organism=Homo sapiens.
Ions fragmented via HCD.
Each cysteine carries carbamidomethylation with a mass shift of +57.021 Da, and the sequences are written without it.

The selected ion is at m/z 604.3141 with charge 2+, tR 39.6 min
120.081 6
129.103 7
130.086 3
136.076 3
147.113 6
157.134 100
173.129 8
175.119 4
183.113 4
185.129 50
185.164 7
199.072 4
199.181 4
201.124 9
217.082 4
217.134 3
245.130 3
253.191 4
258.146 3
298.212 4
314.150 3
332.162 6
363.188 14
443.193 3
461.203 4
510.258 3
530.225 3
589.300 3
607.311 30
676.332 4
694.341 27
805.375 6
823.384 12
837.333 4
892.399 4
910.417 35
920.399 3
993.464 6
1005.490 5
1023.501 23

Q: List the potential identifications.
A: AILSESPFSEK
Chance of being right: 0.99
Competing matches: -

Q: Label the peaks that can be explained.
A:
| m/z | ion |
|---|---|
| 120.081 | F immonium |
| 129.103 | y1-H2O |
| 130.086 | y1-NH3 |
| 147.113 | y1 |
| 157.134 | a2 |
| 173.129 | LS-CO internal |
| 183.113 | LS-H2O internal |
| 185.129 | b2 |
| 199.072 | SE-H2O internal |
| 201.124 | LS internal |
| 217.082 | SE internal |
| 217.134 | PF-CO internal |
| 245.130 | PF internal |
| 258.146 | y2-H2O |
| 298.212 | b3 |
| 314.150 | SPF-H2O internal |
| 332.162 | SPF internal |
| 363.188 | y3 |
| 461.203 | ESPF internal |
| 510.258 | y4 |
| 589.300 | y5-H2O |
| 607.311 | y5 |
| 676.332 | y6-H2O |
| 694.341 | y6 |
| 805.375 | y7-H2O |
| 823.384 | y7 |
| 892.399 | y8-H2O |
| 910.417 | y8 |
| 1005.490 | y9-H2O |
| 1023.501 | y9 |

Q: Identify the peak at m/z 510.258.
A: The ion y4 accounts for m/z 510.258: the last 4 residues (FSEK), charge 1+.

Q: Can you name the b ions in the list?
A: b2 and b3.